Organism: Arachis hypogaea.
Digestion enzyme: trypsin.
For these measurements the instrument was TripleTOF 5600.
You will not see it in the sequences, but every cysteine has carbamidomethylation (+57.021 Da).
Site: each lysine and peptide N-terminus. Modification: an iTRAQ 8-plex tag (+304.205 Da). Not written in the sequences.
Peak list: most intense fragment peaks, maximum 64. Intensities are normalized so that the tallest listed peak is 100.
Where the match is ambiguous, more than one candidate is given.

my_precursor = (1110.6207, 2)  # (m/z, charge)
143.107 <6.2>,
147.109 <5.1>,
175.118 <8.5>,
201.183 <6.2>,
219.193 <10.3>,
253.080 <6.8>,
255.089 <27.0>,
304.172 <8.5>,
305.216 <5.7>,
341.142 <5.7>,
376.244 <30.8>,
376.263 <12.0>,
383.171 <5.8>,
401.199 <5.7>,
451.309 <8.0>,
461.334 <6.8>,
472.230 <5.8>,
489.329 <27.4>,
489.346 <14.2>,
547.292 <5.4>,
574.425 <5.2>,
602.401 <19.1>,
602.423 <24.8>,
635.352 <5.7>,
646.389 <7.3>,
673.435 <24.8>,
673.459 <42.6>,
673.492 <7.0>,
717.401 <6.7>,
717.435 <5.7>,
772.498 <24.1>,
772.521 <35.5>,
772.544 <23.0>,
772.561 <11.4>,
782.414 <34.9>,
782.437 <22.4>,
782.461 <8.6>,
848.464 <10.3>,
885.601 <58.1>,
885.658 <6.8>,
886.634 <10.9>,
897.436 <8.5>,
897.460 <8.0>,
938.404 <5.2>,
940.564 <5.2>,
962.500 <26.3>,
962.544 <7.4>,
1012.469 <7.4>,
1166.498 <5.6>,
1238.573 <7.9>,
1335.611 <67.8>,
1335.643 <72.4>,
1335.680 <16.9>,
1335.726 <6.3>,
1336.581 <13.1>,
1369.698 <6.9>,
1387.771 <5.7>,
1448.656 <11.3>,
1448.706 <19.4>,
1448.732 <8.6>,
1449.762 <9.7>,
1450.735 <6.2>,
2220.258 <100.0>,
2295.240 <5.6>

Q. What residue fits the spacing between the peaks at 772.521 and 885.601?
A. Here the gap is 113.080, a match for leucine or isoleucine (L/I) with its residue mass of 113.084.

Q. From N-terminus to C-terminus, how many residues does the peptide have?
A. Residues: 17.

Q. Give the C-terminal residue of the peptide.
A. R, arginine.

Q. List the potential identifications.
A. {"ALLAVLPPEDDFPYTVR": 0.99}

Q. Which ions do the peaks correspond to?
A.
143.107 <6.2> [unassigned],
147.109 <5.1> [unassigned],
175.118 <8.5> [y1],
201.183 <6.2> [unassigned],
219.193 <10.3> [unassigned],
253.080 <6.8> [unassigned],
255.089 <27.0> [unassigned],
304.172 <8.5> [unassigned],
305.216 <5.7> [unassigned],
341.142 <5.7> [unassigned],
376.244 <30.8> [b1],
376.263 <12.0> [unassigned],
383.171 <5.8> [unassigned],
401.199 <5.7> [unassigned],
451.309 <8.0> [unassigned],
461.334 <6.8> [a2],
472.230 <5.8> [unassigned],
489.329 <27.4> [b2],
489.346 <14.2> [unassigned],
547.292 <5.4> [unassigned],
574.425 <5.2> [a3],
602.401 <19.1> [unassigned],
602.423 <24.8> [b3],
635.352 <5.7> [y5],
646.389 <7.3> [unassigned],
673.435 <24.8> [unassigned],
673.459 <42.6> [b4],
673.492 <7.0> [unassigned],
717.401 <6.7> [unassigned],
717.435 <5.7> [unassigned],
772.498 <24.1> [unassigned],
772.521 <35.5> [b5],
772.544 <23.0> [unassigned],
772.561 <11.4> [unassigned],
782.414 <34.9> [y6],
782.437 <22.4> [unassigned],
782.461 <8.6> [unassigned],
848.464 <10.3> [unassigned],
885.601 <58.1> [b6],
885.658 <6.8> [unassigned],
886.634 <10.9> [unassigned],
897.436 <8.5> [y7],
897.460 <8.0> [unassigned],
938.404 <5.2> [unassigned],
940.564 <5.2> [unassigned],
962.500 <26.3> [unassigned],
962.544 <7.4> [unassigned],
1012.469 <7.4> [y8],
1166.498 <5.6> [unassigned],
1238.573 <7.9> [y10],
1335.611 <67.8> [y11],
1335.643 <72.4> [unassigned],
1335.680 <16.9> [unassigned],
1335.726 <6.3> [unassigned],
1336.581 <13.1> [unassigned],
1369.698 <6.9> [unassigned],
1387.771 <5.7> [unassigned],
1448.656 <11.3> [unassigned],
1448.706 <19.4> [y12],
1448.732 <8.6> [unassigned],
1449.762 <9.7> [unassigned],
1450.735 <6.2> [unassigned],
2220.258 <100.0> [unassigned],
2295.240 <5.6> [unassigned]

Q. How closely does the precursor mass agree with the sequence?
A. With a calculated m/z of 1110.6145, the error comes to +5.6 ppm.